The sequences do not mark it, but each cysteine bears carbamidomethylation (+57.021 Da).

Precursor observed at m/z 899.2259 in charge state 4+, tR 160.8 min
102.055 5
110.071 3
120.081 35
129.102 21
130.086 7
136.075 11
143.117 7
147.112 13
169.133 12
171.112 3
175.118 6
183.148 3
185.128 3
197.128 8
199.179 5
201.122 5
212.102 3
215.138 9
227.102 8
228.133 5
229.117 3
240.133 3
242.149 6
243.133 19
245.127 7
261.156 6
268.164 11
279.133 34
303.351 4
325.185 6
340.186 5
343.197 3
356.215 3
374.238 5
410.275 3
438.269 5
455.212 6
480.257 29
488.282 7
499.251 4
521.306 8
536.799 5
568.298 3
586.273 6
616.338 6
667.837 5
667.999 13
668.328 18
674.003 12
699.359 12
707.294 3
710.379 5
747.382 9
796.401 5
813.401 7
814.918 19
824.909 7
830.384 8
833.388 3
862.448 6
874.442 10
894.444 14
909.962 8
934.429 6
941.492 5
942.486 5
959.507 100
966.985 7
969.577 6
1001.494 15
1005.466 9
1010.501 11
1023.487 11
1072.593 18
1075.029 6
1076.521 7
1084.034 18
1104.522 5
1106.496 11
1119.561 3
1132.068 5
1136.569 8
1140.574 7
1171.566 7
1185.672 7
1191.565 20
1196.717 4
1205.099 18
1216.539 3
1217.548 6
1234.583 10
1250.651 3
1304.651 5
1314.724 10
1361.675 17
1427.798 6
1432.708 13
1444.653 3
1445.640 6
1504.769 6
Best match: ATGLKDEDFEKPFIGVANSFIEIIPGHFFLNK 0.99
Elemental formula: C170H253N39O47
Explained intensity: 58%
Bonds covered: 21 of 31
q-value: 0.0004
Measured neutral mass: 3592.874 Da
Peak identities: imm. E = 102.055 | imm. H = 110.071 | imm. F = 120.081 | y1-H2O = 129.102 | y1-NH3 = 130.086 | internal GL-CO = 143.117 | y1 = 147.112 | internal GL = 171.112 | b3-H2O = 212.102 | internal IE-CO = 215.138 | internal LN = 228.133 | internal IE = 243.133 | internal PF = 245.127 | y2 = 261.156 | internal IPG = 268.164 | b4-H2O = 325.185 | b4 = 343.197 | internal IEI = 356.215 | y3 = 374.238 | y8^2 = 480.257 | y4 = 521.306 | y9^2 = 536.799 | internal PGHFF = 586.273 | b19^3 = 674.003 | internal PGHFFL = 699.359 | b14^2 = 796.401 | b15^2 = 824.909 | b8 = 830.384 | y7 = 862.448 | b16^2 = 874.442 | b17^2 = 909.962 | y8-NH3 = 942.486 | y8 = 959.507 | b18^2 = 966.985 | b19-H2O^2 = 1001.494 | b19^2 = 1010.501 | y9 = 1072.593 | b20-H2O^2 = 1075.029 | b20^2 = 1084.034 | b10 = 1106.496 | b21-NH3^2 = 1132.068 | b21^2 = 1140.574 | y10 = 1185.672 | b22^2 = 1205.099 | b11 = 1234.583 | y11 = 1314.724 | y12 = 1427.798 | y26^2 = 1504.769

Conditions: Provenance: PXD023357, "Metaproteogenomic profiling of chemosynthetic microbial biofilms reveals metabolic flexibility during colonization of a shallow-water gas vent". The sample: organism: microbial mat metagenome (Epsilon- and Gammaproteobacteria); material: filamentous microbial biofilm; setting: shallow-water marine gas vent, about 3 m depth; extract: total protein, Laemmli buffer and urea, in-gel trypsin digest; method: label-free nanoLC-MS/MS, C18, Q Exactive HF, data-dependent acquisition. For digestion, trypsin was used.